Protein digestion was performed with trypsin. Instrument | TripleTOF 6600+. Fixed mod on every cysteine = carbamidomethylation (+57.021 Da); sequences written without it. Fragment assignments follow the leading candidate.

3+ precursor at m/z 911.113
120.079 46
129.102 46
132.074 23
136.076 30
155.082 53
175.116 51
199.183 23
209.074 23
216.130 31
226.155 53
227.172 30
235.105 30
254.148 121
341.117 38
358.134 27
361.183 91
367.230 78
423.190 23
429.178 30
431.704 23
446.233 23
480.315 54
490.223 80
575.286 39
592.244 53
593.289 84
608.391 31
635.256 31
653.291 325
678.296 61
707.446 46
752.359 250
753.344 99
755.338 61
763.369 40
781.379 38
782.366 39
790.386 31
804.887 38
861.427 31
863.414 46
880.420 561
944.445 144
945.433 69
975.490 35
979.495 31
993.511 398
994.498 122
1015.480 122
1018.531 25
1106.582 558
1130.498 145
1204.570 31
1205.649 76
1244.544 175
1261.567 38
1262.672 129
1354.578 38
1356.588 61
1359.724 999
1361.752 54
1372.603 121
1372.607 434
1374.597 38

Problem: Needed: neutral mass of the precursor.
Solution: Multiplying (m/z − 1.00728) by 3 gives a neutral mass of 2730.317 Da.

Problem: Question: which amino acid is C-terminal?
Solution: R (arginine).

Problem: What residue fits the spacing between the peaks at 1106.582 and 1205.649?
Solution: The gap comes to 99.067. The residue that fits is valine (V), residue mass 99.068.

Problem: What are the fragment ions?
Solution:
  120.079 immonium F
  136.076 immonium Y
  155.082 int. PG
  175.116 y(1)+
  216.130 b(2)+
  235.105 int. FS
  254.148 int. PGV
  358.134 int. DNQ
  361.183 y(3)+
  423.190 int. STYA
  431.704 y(7)-H2O++
  446.233 b(4)+
  480.315 int. PGVLI
  490.223 y(4)+
  575.286 b(5)-H2O+
  593.289 b(5)+
  653.291 y(5)+
  678.296 b(12)-NH3++
  752.359 y(6)+
  755.338 b(14)-NH3++
  763.369 b(7)-H2O+
  781.379 b(7)+
  880.420 y(7)+
  944.445 b(8)+
  975.490 y(8)-H2O+
  993.511 y(8)+
  1015.480 b(9)+
  1106.582 y(9)+
  1130.498 b(10)+
  1205.649 y(10)+
  1244.544 b(11)+
  1262.672 y(11)+
  1354.578 b(12)-H2O+
  1359.724 y(12)+
  1372.603 b(12)+

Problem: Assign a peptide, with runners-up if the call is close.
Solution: KSETFSTYADNQPGVLIQVYEGER (confidence 99%)